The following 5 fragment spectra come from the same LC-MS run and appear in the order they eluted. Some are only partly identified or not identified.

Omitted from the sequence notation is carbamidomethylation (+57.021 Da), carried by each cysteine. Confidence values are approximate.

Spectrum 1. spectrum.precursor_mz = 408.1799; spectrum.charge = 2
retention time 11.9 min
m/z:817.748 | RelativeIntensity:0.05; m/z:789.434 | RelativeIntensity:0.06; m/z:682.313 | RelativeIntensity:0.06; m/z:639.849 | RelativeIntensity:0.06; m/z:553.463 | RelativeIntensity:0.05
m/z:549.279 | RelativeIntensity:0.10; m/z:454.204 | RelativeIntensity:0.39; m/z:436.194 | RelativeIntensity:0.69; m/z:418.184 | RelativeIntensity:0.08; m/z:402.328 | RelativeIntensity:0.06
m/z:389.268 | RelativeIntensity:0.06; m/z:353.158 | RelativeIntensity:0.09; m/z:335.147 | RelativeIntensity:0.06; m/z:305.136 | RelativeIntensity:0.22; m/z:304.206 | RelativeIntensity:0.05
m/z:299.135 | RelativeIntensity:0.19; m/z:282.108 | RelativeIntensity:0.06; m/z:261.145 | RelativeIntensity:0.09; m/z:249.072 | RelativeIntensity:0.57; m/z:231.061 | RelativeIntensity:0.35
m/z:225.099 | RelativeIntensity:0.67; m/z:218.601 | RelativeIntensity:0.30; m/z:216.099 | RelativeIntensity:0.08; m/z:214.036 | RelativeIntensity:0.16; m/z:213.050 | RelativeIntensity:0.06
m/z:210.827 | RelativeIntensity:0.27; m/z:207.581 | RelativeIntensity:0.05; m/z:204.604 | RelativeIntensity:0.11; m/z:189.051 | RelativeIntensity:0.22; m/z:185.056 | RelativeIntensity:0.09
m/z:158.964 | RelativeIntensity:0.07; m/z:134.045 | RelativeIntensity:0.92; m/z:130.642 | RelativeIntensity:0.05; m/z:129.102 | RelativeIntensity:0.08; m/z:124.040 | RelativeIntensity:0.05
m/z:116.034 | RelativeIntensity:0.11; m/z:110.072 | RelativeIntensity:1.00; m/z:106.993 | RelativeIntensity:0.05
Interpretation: HSQTIDD
Posterior probability: 98%
Other contenders: n/a
Mods: none | Formula: C32H50N10O15 | Precursor error: -0.6 ppm | Residues whose order the peaks leave open: H1-S2
Peaks accounted for: 110.072 -> imm H, 134.045 -> y1, 436.194 -> b4-18, 225.099 -> b2, 249.072 -> y2, 454.204 -> b4, 231.061 -> y2-18, 218.601 -> b4-18(2+), 116.034 -> y1-18, 549.279 -> b5-18, 353.158 -> b3, 216.099 -> SQ internal, 335.147 -> b3-18, 682.313 -> b6

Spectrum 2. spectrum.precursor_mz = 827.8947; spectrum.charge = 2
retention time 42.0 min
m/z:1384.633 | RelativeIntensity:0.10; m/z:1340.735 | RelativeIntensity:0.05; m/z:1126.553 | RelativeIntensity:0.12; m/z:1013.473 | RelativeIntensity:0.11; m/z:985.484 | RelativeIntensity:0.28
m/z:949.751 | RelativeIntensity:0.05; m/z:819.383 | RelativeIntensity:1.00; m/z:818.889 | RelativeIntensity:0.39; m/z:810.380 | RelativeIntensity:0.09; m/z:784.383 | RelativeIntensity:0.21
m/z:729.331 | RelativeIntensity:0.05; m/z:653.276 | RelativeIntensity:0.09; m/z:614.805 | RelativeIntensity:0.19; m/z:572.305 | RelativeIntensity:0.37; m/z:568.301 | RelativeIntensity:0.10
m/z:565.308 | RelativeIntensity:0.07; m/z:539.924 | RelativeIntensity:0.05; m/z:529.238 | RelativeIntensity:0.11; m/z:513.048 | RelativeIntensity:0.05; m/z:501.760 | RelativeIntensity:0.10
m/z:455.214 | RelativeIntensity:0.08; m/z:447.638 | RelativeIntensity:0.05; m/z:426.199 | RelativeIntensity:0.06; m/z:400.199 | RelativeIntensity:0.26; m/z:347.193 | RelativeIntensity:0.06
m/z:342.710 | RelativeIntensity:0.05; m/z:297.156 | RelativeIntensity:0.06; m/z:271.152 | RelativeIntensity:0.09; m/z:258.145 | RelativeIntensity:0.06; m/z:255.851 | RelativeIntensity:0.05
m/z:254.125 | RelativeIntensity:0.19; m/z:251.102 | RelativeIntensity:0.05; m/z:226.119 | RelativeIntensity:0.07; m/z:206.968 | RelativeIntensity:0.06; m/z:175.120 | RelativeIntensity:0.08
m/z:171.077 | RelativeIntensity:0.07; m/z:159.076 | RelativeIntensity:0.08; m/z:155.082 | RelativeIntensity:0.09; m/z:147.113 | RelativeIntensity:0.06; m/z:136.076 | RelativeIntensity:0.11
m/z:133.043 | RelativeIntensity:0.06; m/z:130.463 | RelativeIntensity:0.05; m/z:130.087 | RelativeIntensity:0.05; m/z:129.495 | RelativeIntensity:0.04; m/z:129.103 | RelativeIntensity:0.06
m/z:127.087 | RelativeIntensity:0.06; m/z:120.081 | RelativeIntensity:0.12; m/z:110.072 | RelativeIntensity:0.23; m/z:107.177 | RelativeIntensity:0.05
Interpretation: NREELGFRPEYSAS
Posterior probability: 85%
Other contenders: n/a
Mods: none | Formula: C71H107N21O25 | Precursor error: +0.1 ppm | Residues whose order the peaks leave open: N1-R2, G6-R8, P9-E10, Y11-S14
Peaks accounted for: 819.383 -> precursor-17(2+), 818.889 -> precursor-18(2+), 985.484 -> b8-17, 400.199 -> b3, 254.125 -> b2-17, 614.805 -> b10(2+), 120.081 -> imm F, 1126.553 -> y10, 1013.473 -> y9, 529.238 -> b4, 136.076 -> imm Y, 501.760 -> b8(2+), 1384.633 -> y12, 271.152 -> b2, 653.276 -> y6, 159.076 -> y2-18, 251.102 -> YS internal

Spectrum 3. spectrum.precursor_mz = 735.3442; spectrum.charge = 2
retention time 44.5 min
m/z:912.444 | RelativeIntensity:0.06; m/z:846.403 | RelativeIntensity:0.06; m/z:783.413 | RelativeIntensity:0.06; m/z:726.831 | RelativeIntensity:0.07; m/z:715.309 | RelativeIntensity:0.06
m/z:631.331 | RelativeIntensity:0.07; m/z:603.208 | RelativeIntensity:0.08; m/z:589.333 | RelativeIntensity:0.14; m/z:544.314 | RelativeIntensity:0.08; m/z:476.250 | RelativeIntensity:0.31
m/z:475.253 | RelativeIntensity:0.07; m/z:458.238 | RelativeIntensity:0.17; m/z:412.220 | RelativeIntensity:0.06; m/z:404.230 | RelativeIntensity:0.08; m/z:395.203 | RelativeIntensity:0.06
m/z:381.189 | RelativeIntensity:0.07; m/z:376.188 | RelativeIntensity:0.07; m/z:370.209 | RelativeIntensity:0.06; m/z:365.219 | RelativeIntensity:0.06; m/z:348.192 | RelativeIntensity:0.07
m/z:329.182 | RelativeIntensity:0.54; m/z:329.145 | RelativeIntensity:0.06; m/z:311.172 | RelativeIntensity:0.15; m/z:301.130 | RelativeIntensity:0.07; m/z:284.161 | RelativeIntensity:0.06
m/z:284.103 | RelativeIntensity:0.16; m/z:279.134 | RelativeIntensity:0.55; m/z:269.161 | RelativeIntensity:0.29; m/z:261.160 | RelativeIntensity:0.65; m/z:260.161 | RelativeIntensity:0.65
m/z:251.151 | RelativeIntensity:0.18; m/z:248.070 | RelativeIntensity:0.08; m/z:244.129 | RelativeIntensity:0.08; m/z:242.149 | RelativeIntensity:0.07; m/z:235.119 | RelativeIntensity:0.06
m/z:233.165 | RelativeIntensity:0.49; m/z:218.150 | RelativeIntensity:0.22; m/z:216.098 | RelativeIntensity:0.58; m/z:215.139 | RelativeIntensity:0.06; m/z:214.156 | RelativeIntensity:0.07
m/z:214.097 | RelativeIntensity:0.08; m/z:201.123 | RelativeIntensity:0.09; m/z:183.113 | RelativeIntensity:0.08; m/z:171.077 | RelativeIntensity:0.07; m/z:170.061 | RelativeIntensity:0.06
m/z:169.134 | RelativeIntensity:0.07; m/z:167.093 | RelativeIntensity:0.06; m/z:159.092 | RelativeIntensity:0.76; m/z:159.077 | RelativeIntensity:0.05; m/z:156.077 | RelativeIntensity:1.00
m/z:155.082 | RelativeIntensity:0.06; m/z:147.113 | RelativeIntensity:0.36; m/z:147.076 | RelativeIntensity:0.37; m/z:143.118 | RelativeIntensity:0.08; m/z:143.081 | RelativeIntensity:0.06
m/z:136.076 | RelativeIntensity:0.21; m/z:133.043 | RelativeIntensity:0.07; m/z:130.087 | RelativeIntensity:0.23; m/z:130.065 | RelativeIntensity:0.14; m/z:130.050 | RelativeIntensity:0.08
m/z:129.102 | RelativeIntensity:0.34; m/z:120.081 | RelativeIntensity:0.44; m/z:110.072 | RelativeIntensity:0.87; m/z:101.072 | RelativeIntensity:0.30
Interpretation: WNQEEHIEWAK
Posterior probability: 85%
Other contenders: n/a
Mods: none | Formula: C67H92N18O20 | Precursor error: +0.2 ppm | Residues whose order the peaks leave open: W1-N2, Q3-E5, H6-E8
Peaks accounted for: 110.072 -> imm H, 159.092 -> imm W, 147.113 -> y1, 129.102 -> y1-18, 101.072 -> imm Q, 130.087 -> y1-17, 218.150 -> y2, 284.103 -> b2-17, 201.123 -> y2-17, 404.230 -> y3, 301.130 -> b2, 726.831 -> precursor-17(2+), 783.413 -> y6

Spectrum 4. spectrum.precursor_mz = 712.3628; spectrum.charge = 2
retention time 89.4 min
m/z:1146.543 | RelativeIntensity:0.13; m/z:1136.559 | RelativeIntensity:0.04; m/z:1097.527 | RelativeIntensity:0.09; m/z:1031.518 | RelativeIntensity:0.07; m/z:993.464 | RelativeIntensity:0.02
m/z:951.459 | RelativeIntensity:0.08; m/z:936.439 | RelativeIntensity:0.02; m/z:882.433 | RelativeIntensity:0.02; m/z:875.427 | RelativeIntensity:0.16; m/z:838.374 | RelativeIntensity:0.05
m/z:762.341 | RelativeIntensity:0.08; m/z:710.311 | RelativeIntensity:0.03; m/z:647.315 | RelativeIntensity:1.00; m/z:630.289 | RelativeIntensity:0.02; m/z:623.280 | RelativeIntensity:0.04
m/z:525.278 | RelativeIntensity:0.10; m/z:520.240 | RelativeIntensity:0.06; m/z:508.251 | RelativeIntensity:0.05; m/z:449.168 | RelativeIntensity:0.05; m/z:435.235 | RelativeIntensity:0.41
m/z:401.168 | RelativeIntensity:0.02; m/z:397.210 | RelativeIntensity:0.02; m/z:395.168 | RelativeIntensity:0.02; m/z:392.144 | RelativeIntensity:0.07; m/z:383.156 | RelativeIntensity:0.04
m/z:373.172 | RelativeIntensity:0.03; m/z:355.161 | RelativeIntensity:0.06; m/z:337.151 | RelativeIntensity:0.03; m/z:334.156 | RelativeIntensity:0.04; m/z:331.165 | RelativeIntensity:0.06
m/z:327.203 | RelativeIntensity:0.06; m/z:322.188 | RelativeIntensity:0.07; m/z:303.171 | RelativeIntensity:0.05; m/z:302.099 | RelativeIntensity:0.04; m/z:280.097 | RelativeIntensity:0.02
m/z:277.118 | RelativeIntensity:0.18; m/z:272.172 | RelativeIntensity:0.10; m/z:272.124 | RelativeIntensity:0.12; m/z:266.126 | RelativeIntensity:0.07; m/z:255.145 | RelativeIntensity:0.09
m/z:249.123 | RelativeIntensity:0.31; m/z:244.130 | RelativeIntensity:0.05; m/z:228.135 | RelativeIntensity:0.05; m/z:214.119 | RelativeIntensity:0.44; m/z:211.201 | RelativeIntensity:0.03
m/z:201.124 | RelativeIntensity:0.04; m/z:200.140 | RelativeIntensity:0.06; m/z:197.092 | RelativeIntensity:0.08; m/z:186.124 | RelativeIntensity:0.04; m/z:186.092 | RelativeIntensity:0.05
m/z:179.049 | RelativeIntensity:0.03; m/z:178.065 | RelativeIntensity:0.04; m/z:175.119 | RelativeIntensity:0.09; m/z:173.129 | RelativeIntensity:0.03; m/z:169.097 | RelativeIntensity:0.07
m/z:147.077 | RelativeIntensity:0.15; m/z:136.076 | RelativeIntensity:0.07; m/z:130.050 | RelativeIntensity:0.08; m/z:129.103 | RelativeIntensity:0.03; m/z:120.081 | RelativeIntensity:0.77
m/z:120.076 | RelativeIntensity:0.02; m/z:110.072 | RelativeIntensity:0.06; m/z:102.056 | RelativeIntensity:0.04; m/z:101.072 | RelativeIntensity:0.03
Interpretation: VNLSQDLEHQLQ
Posterior probability: 75%
Other contenders: n/a
Peaks accounted for: 214.119 -> b2, 147.077 -> y1, 525.278 -> y4, 1097.527 -> y9, 197.092 -> b2-17, 130.050 -> y1-17, 110.072 -> imm H, 327.203 -> b3, 508.251 -> y4-17, 186.124 -> a2, 102.056 -> imm E, 101.072 -> imm Q, 395.168 -> EHQ internal, 993.464 -> y8-17, 882.433 -> y7, 397.210 -> b4-17

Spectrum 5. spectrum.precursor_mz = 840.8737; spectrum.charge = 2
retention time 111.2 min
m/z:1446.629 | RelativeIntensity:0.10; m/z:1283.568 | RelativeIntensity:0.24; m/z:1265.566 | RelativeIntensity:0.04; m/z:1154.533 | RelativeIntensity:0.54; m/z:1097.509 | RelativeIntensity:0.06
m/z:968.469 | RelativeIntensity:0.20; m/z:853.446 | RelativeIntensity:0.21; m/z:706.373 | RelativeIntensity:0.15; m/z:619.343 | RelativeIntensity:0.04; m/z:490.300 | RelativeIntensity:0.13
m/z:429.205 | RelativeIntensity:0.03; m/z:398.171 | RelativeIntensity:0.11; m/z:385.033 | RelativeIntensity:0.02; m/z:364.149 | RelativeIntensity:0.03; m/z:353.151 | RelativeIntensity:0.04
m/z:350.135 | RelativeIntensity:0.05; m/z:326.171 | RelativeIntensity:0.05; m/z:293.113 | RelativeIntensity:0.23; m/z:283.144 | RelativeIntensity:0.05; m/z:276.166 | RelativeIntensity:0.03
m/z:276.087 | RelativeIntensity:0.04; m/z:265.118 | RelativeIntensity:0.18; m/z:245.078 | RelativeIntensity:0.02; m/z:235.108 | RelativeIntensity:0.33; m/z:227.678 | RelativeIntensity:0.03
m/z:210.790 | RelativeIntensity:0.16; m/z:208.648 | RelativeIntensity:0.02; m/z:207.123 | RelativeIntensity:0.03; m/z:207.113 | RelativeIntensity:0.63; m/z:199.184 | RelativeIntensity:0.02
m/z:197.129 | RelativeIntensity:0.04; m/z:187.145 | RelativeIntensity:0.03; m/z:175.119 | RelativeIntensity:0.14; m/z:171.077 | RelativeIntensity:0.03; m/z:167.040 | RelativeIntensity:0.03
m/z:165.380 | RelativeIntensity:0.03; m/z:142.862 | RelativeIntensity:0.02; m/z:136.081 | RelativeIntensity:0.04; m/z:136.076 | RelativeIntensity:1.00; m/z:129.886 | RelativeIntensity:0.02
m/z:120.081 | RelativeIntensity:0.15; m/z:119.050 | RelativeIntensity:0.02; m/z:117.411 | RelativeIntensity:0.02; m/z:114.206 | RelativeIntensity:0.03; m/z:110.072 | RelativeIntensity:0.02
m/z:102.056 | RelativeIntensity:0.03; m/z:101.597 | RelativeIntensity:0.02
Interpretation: SFYEGEDFSETLTR
Posterior probability: 99%
Other contenders: n/a
Mods: none | Formula: C74H105N17O28 | Precursor error: +0.8 ppm | Residues whose order the peaks leave open: S1-F2, T11-L12
Peaks accounted for: 136.076 -> imm Y, 207.113 -> a2, 1154.533 -> y10, 235.108 -> b2, 1283.568 -> y11, 293.113 -> YE internal, 853.446 -> y7, 968.469 -> y8, 265.118 -> YE-28 internal, 120.081 -> imm F, 706.373 -> y6, 175.119 -> y1, 490.300 -> y4, 398.171 -> b3, 1446.629 -> y12, 1097.509 -> y9, 350.135 -> YEG internal, 1265.566 -> y11-18, 619.343 -> y5, 102.056 -> imm E, 364.149 -> FSE internal, 276.166 -> y2, 245.078 -> ED internal

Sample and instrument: The sample comes from Homo sapiens. Sample details: material: brain microvessels; extract: tryptic peptides (FASP). The proteins were cleaved with trypsin. The instrument in this experiment was Q Exactive HF; ions were fragmented by HCD.